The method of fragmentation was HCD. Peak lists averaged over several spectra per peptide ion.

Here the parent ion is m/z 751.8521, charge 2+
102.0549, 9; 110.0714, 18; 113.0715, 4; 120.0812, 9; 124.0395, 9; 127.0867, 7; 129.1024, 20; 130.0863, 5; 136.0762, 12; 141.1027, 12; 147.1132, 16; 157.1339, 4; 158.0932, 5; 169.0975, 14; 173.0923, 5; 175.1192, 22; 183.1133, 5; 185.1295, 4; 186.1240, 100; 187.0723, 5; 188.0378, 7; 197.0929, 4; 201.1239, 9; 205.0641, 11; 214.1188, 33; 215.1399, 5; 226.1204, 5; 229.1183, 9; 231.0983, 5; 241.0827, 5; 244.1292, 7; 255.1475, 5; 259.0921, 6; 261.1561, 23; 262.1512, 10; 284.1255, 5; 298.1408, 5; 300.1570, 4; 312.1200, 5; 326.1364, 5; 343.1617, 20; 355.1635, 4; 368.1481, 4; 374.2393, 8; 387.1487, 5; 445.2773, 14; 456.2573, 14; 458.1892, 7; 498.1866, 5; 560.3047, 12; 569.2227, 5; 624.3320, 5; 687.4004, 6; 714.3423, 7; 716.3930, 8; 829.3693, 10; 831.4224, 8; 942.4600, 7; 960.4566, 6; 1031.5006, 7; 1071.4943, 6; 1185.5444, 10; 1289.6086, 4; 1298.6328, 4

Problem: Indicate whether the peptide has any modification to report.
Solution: No, none.

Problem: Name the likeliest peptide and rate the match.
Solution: NVEEAEDGVDALNK, firm, 99%

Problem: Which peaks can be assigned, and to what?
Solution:
186.1240 → a2
214.1188 → b2
261.1561 → y2
343.1617 → b3
129.1024 → y1-H2O
147.1132 → y1
445.2773 → y4
560.3047 → y5
229.1183 → VE internal
201.1239 → VE-CO internal
102.0549 → immonium E
831.4224 → y8
374.2393 → y3
716.3930 → y7
244.1292 → y2-NH3
942.4600 → y9-H2O
1031.5006 → y10
259.0921 → EE internal
960.4566 → y9
387.1487 → DGVD internal
241.0827 → EE-H2O internal
130.0863 → y1-NH3
231.0983 → EE-CO internal
326.1364 → b3-NH3
187.0723 → DA internal
185.1295 → AL internal
157.1339 → AL-CO internal
197.0929 → b2-NH3
300.1570 → DAL internal

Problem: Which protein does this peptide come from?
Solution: Chemotaxis protein CheY (cheY, P0AE67), residues 32 to 45.